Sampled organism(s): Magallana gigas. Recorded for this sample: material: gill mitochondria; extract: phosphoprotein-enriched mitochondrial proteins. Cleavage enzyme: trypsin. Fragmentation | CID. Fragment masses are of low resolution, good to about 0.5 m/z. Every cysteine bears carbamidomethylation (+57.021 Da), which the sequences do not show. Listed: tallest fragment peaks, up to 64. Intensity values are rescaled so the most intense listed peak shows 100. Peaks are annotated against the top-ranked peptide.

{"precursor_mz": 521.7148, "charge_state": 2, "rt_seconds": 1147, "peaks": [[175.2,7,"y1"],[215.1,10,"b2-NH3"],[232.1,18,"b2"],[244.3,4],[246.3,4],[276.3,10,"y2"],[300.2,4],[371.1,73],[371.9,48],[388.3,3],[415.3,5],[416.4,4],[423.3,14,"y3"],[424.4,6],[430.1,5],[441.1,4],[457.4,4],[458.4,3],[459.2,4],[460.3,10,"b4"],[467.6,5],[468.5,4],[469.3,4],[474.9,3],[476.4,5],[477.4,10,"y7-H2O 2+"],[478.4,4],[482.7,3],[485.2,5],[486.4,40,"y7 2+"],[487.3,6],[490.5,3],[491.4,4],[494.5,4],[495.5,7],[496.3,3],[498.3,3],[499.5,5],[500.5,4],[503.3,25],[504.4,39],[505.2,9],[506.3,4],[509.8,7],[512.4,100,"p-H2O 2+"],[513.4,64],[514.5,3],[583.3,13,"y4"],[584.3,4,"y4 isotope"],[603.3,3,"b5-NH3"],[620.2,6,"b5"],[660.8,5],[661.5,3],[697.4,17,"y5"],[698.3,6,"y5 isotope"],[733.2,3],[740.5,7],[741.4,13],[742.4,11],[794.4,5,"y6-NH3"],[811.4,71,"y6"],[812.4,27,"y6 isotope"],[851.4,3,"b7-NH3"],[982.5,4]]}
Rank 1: ACNNCFTR
Match confidence: secure
Error: +2.9 ppm
Share of listed intensity explained: 46%
Bond coverage: 7 of 7
Residues whose order the peaks leave open: none